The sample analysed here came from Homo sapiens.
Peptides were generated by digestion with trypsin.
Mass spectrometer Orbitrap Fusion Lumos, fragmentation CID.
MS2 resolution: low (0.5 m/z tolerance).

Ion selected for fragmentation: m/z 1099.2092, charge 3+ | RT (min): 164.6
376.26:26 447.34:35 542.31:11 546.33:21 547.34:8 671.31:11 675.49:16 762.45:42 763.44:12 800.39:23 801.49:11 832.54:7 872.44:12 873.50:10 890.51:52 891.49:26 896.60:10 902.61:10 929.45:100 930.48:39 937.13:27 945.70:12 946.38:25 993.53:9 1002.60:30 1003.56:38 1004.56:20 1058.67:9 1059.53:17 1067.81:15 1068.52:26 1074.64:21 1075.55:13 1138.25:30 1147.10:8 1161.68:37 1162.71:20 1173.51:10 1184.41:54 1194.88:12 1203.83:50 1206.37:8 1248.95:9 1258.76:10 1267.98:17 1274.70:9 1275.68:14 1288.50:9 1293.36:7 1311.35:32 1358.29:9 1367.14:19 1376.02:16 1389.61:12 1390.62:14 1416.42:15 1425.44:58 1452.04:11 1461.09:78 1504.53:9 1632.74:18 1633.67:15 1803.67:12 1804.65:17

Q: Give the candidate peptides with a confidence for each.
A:
#1 (+229.16)-QLAEEEPM(+15.99)DTDQGNSMLSAIQSEVAK(+229.16)	99%

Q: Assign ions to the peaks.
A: 376.26 is y1 | 447.34 is y2 | 542.31 is b3 | 546.33 is y3 | 547.34 is y3 13C | 671.31 is b4 | 675.49 is y4 | 762.45 is y5 | 763.44 is y5 13C | 800.39 is b5 | 801.49 is b5 13C | 832.54 is y14 2+ | 872.44 is y6-H2O | 890.51 is y6 | 891.49 is y6 13C | 896.60 is y15 2+ | 902.61 is b14 2+ | 929.45 is b6 | 930.48 is b6 13C | 937.13 is b15-H2O 2+ | 946.38 is b15 2+ | 1002.60 is b16-H2O 2+ | 1003.56 is y7 | 1074.64 is y8 | 1075.55 is y8 13C | 1147.10 is b19 2+ | 1161.68 is y9 | 1162.71 is y9 13C | 1173.51 is b8 | 1184.41 is y20 2+ | 1203.83 is b20 2+ | 1248.95 is y21 2+ | 1258.76 is b21-H2O 2+ | 1267.98 is b21 2+ | 1274.70 is y10 | 1288.50 is b9 | 1311.35 is b22 2+ | 1376.02 is b23 2+ | 1389.61 is b10 | 1425.44 is b24 2+ | 1461.09 is b25 2+ | 1504.53 is b11 | 1632.74 is b12 | 1633.67 is b12 13C | 1803.67 is b14